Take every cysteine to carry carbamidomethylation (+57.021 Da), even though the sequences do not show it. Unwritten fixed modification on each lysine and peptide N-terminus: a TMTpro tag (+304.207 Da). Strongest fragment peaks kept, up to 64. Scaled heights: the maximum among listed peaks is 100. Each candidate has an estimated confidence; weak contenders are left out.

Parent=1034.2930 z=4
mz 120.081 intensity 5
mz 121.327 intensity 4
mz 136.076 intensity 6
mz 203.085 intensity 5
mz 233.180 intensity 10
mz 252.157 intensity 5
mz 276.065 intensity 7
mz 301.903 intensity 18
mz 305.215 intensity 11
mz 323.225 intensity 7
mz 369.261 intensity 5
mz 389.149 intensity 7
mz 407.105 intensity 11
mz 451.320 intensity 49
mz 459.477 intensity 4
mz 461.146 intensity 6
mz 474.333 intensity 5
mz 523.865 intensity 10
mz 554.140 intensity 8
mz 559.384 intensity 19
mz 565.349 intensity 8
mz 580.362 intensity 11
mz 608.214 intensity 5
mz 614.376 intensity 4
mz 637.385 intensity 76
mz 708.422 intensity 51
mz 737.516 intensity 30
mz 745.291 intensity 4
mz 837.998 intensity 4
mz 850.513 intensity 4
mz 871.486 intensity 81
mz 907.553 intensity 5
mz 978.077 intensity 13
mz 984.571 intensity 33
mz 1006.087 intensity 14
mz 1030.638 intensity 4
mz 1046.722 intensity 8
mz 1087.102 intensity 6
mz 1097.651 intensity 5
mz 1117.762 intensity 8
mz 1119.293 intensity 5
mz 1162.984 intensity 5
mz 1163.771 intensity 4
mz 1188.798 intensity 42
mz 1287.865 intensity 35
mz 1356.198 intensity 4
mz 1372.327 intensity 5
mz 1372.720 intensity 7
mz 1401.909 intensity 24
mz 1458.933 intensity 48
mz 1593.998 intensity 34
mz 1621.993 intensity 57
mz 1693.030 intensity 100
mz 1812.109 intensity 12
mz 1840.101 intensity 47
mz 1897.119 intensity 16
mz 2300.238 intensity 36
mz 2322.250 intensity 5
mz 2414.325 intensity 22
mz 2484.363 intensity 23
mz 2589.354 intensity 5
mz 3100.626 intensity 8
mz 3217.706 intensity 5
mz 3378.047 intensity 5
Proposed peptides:
1. KPVIAAVNGYAFGGGCELAMM[Oxidation]CDIIYAGEK: tentative
2. KPVIAAVNGYAFGGGCELAM[Oxidation]MCDIIYAGEK: speculative
The doubt is over which residue is modified.
Observed mass: 4133.143 Da
What each peak is (top candidate): imm(F) at 120.081, imm(Y) at 136.076, int(AM) at 203.085, int(CD) at 276.065, whole tag at 305.215, b1++ at 369.261, int(CDI) at 389.149, y1 at 451.320, b4++ at 523.865, int(MM[Oxidation]CD) at 554.140, b5++ at 559.384, y2 at 580.362, y3 at 637.385, y4 at 708.422, b1 at 737.516, y5 at 871.486, y6 at 984.571, b15++ at 1006.087, b4 at 1046.722, y7 at 1097.651, b5 at 1117.762, b6 at 1188.798, b7 at 1287.865, y9 at 1372.720, b8 at 1401.909, b9 at 1458.933, a10 at 1593.998, b10 at 1621.993, b11 at 1693.030, a12 at 1812.109, b12 at 1840.101, b13 at 1897.119, b17 at 2300.238, b19 at 2484.363

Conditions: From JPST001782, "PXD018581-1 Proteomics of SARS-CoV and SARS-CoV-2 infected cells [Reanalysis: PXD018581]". Samples were multiplexed with TMT labelling, so each run holds several conditions. Conditions of this sample: organism: Homo sapiens; strain: H1299; material: cells. Enzyme: trypsin. MS instrument: Q Exactive HF-X.